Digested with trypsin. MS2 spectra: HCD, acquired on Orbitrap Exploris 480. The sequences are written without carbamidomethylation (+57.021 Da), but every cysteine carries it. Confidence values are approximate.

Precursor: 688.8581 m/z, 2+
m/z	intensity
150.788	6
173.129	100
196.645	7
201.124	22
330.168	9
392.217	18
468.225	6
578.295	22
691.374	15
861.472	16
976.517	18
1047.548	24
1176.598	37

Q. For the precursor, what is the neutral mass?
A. Using (m/z − 1.00728) × 2, the mass is 1375.702 Da.

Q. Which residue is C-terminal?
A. The residue is lysine (K).

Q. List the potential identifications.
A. SIEADGLLWGTSK
Est. probability: 99%

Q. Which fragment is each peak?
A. 173.13 a2; 201.12 b2; 330.17 b3; 392.22 y4; 578.30 y5; 691.37 y6; 861.47 y8; 976.52 y9; 1047.55 y10; 1176.60 y11

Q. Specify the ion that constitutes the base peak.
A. Ion: a2. m/z: 173.129. Corresponds to the first 2 residues (SI), charge 1+, minus CO.

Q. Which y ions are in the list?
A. y4, y5, y6, y8, y9, y10 and y11.

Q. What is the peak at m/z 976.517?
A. That's y9 at m/z 976.517, in other words the last 9 residues (DGLLWGTSK), charge 1+.

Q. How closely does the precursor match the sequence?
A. Calculation gives m/z 688.8564, hence an error of +2.4 ppm.